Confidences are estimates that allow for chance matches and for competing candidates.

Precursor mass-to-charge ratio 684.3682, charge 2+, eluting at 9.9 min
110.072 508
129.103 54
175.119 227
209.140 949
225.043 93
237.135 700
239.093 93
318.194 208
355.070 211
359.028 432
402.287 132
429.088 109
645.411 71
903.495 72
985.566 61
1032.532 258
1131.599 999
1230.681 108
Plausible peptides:
1) HVVEEEKDVKR, probability 99%
Modified residues: none | Molecular formula: C58H98N18O20 | Theoretical neutral mass: 1366.7205 Da | Precursor error: +1.0 ppm | Share of listed intensity explained: 80% | Cleavages seen: 7 of 10 | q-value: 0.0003 | Protein: Uncharacterized protein (DPMN_012487, A0A9D4S3E6)
Peak identities: y1 175.12, y3 402.29, y5 645.41, y7 903.50, y8 1032.53, y9 1131.60, y10 1230.68, b2 237.14, b3-H2O 318.19, a2 209.14, immonium H 110.07

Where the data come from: The analysed material came from Dreissena polymorpha. The digest was prepared with trypsin. Spectra from Q Exactive.